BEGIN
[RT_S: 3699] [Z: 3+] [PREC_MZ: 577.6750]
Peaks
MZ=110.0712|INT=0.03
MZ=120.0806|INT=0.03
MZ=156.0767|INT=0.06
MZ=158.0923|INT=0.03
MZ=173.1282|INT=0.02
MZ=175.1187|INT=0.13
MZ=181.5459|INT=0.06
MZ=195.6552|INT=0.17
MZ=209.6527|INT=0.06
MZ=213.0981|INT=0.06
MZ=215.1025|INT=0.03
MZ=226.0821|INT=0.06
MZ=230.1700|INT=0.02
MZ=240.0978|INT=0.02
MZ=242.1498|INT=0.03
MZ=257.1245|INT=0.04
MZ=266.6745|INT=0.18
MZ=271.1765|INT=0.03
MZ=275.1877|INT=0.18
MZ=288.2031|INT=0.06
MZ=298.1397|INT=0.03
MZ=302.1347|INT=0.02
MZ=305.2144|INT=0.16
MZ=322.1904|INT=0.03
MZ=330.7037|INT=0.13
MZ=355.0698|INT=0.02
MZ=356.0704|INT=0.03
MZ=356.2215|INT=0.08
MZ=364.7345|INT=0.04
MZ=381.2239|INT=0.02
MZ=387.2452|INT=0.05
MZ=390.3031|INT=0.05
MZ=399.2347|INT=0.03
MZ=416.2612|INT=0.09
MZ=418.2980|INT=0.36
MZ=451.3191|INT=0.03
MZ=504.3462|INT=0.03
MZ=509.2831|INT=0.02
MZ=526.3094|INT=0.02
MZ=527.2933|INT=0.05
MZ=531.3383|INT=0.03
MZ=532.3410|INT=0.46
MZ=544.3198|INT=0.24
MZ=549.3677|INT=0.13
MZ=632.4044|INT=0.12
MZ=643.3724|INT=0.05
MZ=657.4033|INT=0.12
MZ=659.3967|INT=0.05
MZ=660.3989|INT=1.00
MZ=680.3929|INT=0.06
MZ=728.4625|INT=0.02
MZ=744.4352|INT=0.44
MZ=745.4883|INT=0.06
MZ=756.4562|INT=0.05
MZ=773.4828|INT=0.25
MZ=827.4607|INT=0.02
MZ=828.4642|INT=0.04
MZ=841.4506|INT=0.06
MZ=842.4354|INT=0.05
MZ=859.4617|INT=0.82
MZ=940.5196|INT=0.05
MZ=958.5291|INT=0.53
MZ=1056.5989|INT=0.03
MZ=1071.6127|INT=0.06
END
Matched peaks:
| m/z | ion |
|---|---|
| 175.1187 | y1 |
| 288.2031 | y2 |
| 416.2612 | y3 |
| 544.3198 | y4 |
| 657.4033 | y5 |
| 744.4352 | y6 |
| 859.4617 | y7 |
| 958.5291 | y8 |
| 1071.6127 | y9 |
| 418.2980 | b1 |
| 532.3410 | b2 |
| 660.3989 | b3 |
| 773.4828 | b4 |
| 158.0923 | y1-NH3 |
| 271.1765 | y2-NH3 |
| 399.2347 | y3-NH3 |
| 526.3094 | y4-H2O |
| 527.2933 | y4-NH3 |
| 841.4506 | y7-H2O |
| 842.4354 | y7-NH3 |
| 940.5196 | y8-H2O |
| 643.3724 | b3-NH3 |
| 756.4562 | b4-NH3 |
| 1056.5989 | b7-H2O |
| 390.3031 | a1 |
| 504.3462 | a2 |
| 632.4044 | a3 |
| 745.4883 | a4 |
| 215.1025 | internal VD |
| 242.1498 | internal QL |
| 257.1245 | internal QQ |
| 302.1347 | internal VDS |
| 305.2144 | intact tag |
Top hit: (tmtpro)-LNQLVDSLQQLR [near certain]
Precursor error: +1.2 ppm
Matched intensity: 75%
Observed mass: 1730.003 Da

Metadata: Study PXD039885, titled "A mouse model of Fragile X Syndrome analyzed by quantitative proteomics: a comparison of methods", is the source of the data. This one is from Mus musculus. Conditions of this sample: material: cerebellum; tmt mix: wild type and Fmr1 knockout. The digestion used trypsin. Fragmentation by HCD; spectra measured on Orbitrap Eclipse.